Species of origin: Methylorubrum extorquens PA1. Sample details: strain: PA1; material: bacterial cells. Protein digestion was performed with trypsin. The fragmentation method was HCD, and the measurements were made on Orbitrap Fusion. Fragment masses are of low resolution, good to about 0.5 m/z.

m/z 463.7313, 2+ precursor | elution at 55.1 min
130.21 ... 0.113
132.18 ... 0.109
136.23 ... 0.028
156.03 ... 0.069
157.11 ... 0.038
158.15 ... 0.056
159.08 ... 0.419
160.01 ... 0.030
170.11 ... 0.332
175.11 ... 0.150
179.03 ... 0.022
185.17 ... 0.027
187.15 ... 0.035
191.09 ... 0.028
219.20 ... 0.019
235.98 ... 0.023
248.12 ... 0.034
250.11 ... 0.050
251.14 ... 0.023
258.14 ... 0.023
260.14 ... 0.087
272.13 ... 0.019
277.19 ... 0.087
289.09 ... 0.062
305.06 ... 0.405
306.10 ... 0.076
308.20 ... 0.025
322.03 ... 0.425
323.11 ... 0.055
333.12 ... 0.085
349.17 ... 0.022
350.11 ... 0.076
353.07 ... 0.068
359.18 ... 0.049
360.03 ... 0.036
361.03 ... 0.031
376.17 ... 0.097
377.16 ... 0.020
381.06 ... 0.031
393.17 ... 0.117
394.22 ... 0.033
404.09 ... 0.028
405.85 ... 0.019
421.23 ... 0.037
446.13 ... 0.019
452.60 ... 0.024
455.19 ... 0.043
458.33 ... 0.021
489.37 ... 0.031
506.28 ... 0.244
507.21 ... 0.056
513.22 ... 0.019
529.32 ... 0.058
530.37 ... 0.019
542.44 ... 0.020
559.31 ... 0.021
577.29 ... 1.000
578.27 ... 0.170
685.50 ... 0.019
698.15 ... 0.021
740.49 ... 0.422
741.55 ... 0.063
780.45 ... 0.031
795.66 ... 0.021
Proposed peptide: WYALSMR (confident, 99%)
Modified residues: none; Precursor mass error: +0.0 ppm; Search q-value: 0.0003; Residues whose order the peaks leave open: L4-S5
What each peak is:
130.21 ... 0.113 "unknown"
132.18 ... 0.109 "unknown"
136.23 ... 0.028 "unknown"
156.03 ... 0.069 "unknown"
157.11 ... 0.038 "unknown"
158.15 ... 0.056 "y1-NH3"
159.08 ... 0.419 "unknown"
160.01 ... 0.030 "unknown"
170.11 ... 0.332 "unknown"
175.11 ... 0.150 "y1"
179.03 ... 0.022 "unknown"
185.17 ... 0.027 "unknown"
187.15 ... 0.035 "unknown"
191.09 ... 0.028 "unknown"
219.20 ... 0.019 "unknown"
235.98 ... 0.023 "unknown"
248.12 ... 0.034 "unknown"
250.11 ... 0.050 "unknown"
251.14 ... 0.023 "unknown"
258.14 ... 0.023 "unknown"
260.14 ... 0.087 "unknown"
272.13 ... 0.019 "unknown"
277.19 ... 0.087 "unknown"
289.09 ... 0.062 "unknown"
305.06 ... 0.405 "unknown"
306.10 ... 0.076 "y2"
308.20 ... 0.025 "unknown"
322.03 ... 0.425 "a2"
323.11 ... 0.055 "unknown"
333.12 ... 0.085 "b2-NH3"
349.17 ... 0.022 "unknown"
350.11 ... 0.076 "b2"
353.07 ... 0.068 "unknown"
359.18 ... 0.049 "unknown"
360.03 ... 0.036 "unknown"
361.03 ... 0.031 "unknown"
376.17 ... 0.097 "y3-NH3"
377.16 ... 0.020 "y3-NH3+i"
381.06 ... 0.031 "unknown"
393.17 ... 0.117 "y3 or a3"
394.22 ... 0.033 "unknown"
404.09 ... 0.028 "unknown"
405.85 ... 0.019 "unknown"
421.23 ... 0.037 "b3"
446.13 ... 0.019 "unknown"
452.60 ... 0.024 "unknown"
455.19 ... 0.043 "unknown"
458.33 ... 0.021 "unknown"
489.37 ... 0.031 "unknown"
506.28 ... 0.244 "y4"
507.21 ... 0.056 "y4+i"
513.22 ... 0.019 "unknown"
529.32 ... 0.058 "unknown"
530.37 ... 0.019 "unknown"
542.44 ... 0.020 "unknown"
559.31 ... 0.021 "y5-H2O"
577.29 ... 1.000 "y5"
578.27 ... 0.170 "y5+i"
685.50 ... 0.019 "unknown"
698.15 ... 0.021 "unknown"
740.49 ... 0.422 "y6"
741.55 ... 0.063 "y6+i"
780.45 ... 0.031 "unknown"
795.66 ... 0.021 "unknown"